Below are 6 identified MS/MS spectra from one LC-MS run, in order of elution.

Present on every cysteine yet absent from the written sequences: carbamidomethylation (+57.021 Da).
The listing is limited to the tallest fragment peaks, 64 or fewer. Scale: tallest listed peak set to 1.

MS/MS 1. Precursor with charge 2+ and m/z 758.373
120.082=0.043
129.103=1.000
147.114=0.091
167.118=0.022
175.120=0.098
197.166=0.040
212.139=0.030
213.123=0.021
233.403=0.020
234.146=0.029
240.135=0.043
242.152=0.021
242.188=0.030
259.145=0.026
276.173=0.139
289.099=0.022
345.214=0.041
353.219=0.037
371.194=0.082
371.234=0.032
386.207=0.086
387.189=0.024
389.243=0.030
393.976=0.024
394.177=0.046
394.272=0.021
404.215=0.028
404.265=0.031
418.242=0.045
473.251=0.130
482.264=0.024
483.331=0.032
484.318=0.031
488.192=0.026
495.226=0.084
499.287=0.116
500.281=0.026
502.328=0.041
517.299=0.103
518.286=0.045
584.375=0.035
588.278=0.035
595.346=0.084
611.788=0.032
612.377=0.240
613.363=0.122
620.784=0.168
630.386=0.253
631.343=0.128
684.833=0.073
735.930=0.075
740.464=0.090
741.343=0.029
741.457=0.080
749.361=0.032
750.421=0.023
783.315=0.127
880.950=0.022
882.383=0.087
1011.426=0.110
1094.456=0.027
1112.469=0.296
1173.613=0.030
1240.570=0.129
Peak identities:
ion	m/z
y1 +K	147.114
y2 +S	234.146
y3 +C	394.177
y4 +T	495.226
y6 +CQ	783.315
y7 +V	882.383
y8 +E	1011.426
y9 +T	1112.469
y10 +K	1240.570
y10 2+	620.784
y11 2+ +K	684.833
b2 +FK	276.173
b3 +K	404.265
y1-H2O	129.103
y9-H2O	1094.456
y10-H2O 2+	611.788
b2-NH3	259.145
p-H2O 2+	749.361
immonium F	120.082
First choice: FKKTEVCQTCSK [99%]
Intensity explained: 50%
Backbone bonds with an ion: 10 of 11
Organism: Homo sapiens

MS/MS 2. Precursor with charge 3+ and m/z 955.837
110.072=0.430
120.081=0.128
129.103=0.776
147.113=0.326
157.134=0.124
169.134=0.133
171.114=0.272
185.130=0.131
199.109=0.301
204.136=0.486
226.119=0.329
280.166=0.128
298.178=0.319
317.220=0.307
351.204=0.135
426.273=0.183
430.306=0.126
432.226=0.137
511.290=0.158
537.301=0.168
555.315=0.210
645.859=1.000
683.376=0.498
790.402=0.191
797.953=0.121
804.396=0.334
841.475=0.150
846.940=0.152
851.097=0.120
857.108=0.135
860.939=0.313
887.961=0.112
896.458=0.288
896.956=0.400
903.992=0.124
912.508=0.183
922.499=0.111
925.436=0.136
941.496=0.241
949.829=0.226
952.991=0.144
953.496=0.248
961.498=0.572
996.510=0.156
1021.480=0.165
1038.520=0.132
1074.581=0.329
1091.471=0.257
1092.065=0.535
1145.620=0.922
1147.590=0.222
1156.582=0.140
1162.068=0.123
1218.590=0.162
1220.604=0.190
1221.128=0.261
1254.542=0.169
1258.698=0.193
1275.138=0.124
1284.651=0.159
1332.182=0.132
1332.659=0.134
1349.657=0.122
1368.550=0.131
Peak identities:
ion	m/z
y1 +K	147.113
y2 +G	204.136
y3 +L	317.220
y4 +L	430.306
y9	961.498
y10 +I	1074.581
y11 +A	1145.620
y12 +I	1258.698
y20 2+	1092.065
y22 2+ +EQ	1220.604
y23 2+ +K	1284.651
b2 +TP	199.109
b3 +V	298.178
b4 +K	426.273
b5 +E	555.315
b6 +Q	683.376
b9 2+ +PQL	511.290
b14 2+	804.396
b15 2+ +I	860.939
b16 2+ +A	896.458
b17 2+ +I	952.991
b18 2+ +S	996.510
b22 2+	1218.590
b23 2+ +L	1275.138
y1-H2O	129.103
y21-NH3 2+	1147.590
b3-H2O	280.166
b5-H2O	537.301
a2	171.114
p-H2O 3+	949.829
internal-IA-CO	157.134
internal-IA	185.130
internal-QP	226.119
immonium H	110.072
b16 2+ 13C	896.956
b17 2+ 13C	953.496
First choice: TPVKEQPQLTSTCHIAISNSENLLGK [99%]
Intensity explained: 68%
Backbone bonds with an ion: 15 of 25
Organism: Homo sapiens

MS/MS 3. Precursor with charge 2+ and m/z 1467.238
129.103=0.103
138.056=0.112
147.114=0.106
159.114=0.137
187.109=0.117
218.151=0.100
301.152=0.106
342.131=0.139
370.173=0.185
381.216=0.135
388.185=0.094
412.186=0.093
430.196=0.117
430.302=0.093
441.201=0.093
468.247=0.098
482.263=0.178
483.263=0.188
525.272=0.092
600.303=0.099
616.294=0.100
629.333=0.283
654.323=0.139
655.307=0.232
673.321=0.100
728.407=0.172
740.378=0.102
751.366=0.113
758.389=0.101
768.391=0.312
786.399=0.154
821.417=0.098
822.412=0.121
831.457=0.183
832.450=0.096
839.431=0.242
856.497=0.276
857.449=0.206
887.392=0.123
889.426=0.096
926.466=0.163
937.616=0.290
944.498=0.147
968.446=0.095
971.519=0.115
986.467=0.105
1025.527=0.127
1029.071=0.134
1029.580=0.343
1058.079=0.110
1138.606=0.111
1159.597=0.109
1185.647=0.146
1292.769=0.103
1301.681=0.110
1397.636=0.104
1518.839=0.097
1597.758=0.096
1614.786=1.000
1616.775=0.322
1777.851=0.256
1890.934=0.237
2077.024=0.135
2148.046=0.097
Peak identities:
ion	m/z
y1 +K	147.114
y2 +A	218.151
y3 +Y	381.216
y4 +T	482.263
y5 +F	629.333
y6 +V	728.407
y7 +K	856.497
y8 +D	971.519
y10 +TL	1185.647
y14	1614.786
y15 +Y	1777.851
y15 2+	889.426
y16 +L	1890.934
y18 +SV	2077.024
y19 +A	2148.046
y21 2+ +GL	1159.597
b2 +SV	187.109
b3 +N	301.152
b4 +S	388.185
b6 +LD	616.294
b7 +G	673.321
b8 +L	786.399
b9 +A	857.449
y1-H2O	129.103
y14-NH3	1597.758
b4-H2O	370.173
b5-H2O	483.263
b7-H2O	655.307
b8-H2O	768.391
b9-H2O	839.431
b10-H2O	926.466
b11-H2O	1025.527
b12-H2O	1138.606
b13-H2O	1301.681
b16-NH3	1616.775
a2	159.114
internal-FTY	412.186
internal-NSLD	430.196
First choice: SVNSLDGLASVLYPGCDTLDKVFTYAK [99%]
Intensity explained: 67%
Backbone bonds with an ion: 19 of 26
Organism: Homo sapiens

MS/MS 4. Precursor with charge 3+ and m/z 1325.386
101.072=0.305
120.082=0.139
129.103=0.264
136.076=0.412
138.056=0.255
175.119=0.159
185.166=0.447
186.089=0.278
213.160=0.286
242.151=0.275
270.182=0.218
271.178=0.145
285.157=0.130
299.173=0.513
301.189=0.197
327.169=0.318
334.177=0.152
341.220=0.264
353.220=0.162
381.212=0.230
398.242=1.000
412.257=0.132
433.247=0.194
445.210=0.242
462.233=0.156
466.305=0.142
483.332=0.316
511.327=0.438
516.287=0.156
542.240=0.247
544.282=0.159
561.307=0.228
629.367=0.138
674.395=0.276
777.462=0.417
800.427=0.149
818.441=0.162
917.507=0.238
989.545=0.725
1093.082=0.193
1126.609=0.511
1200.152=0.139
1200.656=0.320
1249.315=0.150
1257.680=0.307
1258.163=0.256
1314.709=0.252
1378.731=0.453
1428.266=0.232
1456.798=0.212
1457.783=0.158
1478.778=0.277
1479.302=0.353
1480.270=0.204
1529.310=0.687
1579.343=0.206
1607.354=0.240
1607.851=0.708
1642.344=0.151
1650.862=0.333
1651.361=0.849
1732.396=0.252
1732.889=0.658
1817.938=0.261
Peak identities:
ion	m/z
y1 +R	175.119
y7	777.462
y9 +PD	989.545
y10 +H	1126.609
y13 +TTK	1456.798
y21 2+	1093.082
y23 2+ +TL	1200.152
y24 2+ +D	1257.680
y26 2+ +EL	1378.731
y27 2+ +V	1428.266
y28 2+ +T	1478.778
y29 2+ +T	1529.310
y31 2+ +GV	1607.354
y32 2+ +S	1650.862
y33 2+ +Y	1732.396
b2 +VI	213.160
b3 +Q	341.220
b4 +G	398.242
b5 +L	511.327
b6 +Y	674.395
b8 +SG	818.441
b9 +V	917.507
y32-NH3 2+	1642.344
b4-NH3	381.212
b8-H2O	800.427
b12-H2O	1200.656
a2	185.166
a5	483.332
internal-QG	186.089
internal-IQ	242.151
internal-IQG	299.173
internal-GLY	334.177
internal-IQGL	412.257
internal-QGLY	462.233
immonium Q	101.072
immonium Y	136.076
y31 2+ 13C	1607.851
y32 2+ 13C	1651.361
y33 2+ 13C	1732.889
First choice: VIQGLYSGVTTVELDTLAAETAATLTTKHPDYAILAAR [99%]
Intensity explained: 73%
Backbone bonds with an ion: 19 of 37
Organism: Homo sapiens

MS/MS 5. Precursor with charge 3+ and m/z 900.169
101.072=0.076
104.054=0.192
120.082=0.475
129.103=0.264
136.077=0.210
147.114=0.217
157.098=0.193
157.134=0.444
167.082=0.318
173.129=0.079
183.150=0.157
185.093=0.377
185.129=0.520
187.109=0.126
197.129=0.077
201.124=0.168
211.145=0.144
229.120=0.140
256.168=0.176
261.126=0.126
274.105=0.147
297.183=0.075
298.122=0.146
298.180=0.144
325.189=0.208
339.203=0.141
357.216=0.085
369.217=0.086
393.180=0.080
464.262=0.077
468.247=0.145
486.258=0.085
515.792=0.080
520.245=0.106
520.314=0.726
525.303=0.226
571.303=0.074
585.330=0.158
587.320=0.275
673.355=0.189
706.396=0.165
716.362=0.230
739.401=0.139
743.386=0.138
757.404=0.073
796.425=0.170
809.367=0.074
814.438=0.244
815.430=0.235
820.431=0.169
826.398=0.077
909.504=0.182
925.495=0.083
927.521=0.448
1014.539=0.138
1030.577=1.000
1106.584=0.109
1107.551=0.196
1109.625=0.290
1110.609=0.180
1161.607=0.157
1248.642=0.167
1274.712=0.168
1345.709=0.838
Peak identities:
ion	m/z
y1 +K	147.114
y4 +PYL	520.314
y5 +W	706.396
y6 +N	820.431
y8 +PL	1030.577
y8 2+	515.792
y9 +M	1161.607
y10 +S	1248.642
y11 +P	1345.709
y11 2+	673.355
b2 +AL	185.129
b3 +A	256.168
b4 +T	357.216
b5 +E	486.258
b6 +V	585.330
b8 +TA	757.404
b9 +G	814.438
b10 +L	927.521
y1-H2O	129.103
b4-H2O	339.203
b5-H2O	468.247
b8-H2O	739.401
b9-H2O	796.425
b10-H2O	909.504
b12-H2O	1109.625
a2	157.134
internal-PS-CO	157.098
internal-PS-H2O	167.082
internal-VT-CO	173.129
internal-LP-CO	183.150
internal-PS	185.093
internal-VT	201.124
internal-LP	211.145
internal-EV	229.120
internal-PY	261.126
internal-LPS	298.180
internal-PLN	325.189
immonium M	104.054
immonium Y	136.077
First choice: ALATEVTAGLLSLLPSMPLNWPYLK [99%]
Intensity explained: 73%
Backbone bonds with an ion: 16 of 24
Organism: Homo sapiens

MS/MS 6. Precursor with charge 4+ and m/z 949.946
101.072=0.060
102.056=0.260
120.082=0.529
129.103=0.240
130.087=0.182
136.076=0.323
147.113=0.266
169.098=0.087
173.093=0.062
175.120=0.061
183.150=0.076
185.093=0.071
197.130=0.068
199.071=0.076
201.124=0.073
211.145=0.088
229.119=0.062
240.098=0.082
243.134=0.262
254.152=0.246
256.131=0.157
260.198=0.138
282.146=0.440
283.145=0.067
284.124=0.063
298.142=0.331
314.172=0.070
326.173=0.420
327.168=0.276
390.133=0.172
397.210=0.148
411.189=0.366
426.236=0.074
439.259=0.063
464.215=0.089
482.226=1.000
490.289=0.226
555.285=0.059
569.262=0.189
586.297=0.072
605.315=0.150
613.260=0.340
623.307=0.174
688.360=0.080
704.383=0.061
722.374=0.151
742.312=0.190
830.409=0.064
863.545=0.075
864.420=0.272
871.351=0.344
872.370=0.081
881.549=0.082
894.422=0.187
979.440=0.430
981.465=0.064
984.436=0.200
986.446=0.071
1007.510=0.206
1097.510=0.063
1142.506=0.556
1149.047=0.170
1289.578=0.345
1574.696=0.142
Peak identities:
ion	m/z
y1 +K	147.113
y2 +I	260.198
y4 +TE	490.289
y5 +D	605.315
y6 +V	704.383
y7 +C	864.420
y8 +D	979.440
y9 +Y	1142.506
y10 +F	1289.578
y13 +GDL	1574.696
b3 +[Gln->pyro-Glu]-QGL	282.146
b4 +E	411.189
b5 +A	482.226
b6 +M	613.260
b7 +E	742.312
b8 +E	871.351
b9 +I	984.436
b10 +L	1097.510
y1-H2O	129.103
y1-NH3	130.087
b5-H2O	464.215
a3	254.152
internal-PA	169.098
internal-PL-CO	183.150
internal-LD-CO	201.124
internal-PL	211.145
internal-LD	229.119
internal-LE	243.134
internal-DPA	284.124
internal-PAE	298.142
internal-LEA	314.172
internal-PLD	326.173
internal-MEE	390.133
internal-LDPA	397.210
internal-PAEVGD	569.262
internal-PLDPAE	623.307
immonium Q	101.072
immonium E	102.056
immonium F	120.082
immonium Y	136.076
First choice: [Gln->pyro-Glu]-QGLEAMEEILTSSEPLDPAEVGDLFYDCVDTEIK [99%]
Intensity explained: 80%
Backbone bonds with an ion: 18 of 33
Organism: Homo sapiens

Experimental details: Sampled organism(s): Homo sapiens. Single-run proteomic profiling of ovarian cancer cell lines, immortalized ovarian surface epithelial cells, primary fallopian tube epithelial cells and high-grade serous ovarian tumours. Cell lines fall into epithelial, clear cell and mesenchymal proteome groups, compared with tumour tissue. Experimental condition: material: cell line; strain: IOSE397. The sample was digested using trypsin. Fragmentation by HCD.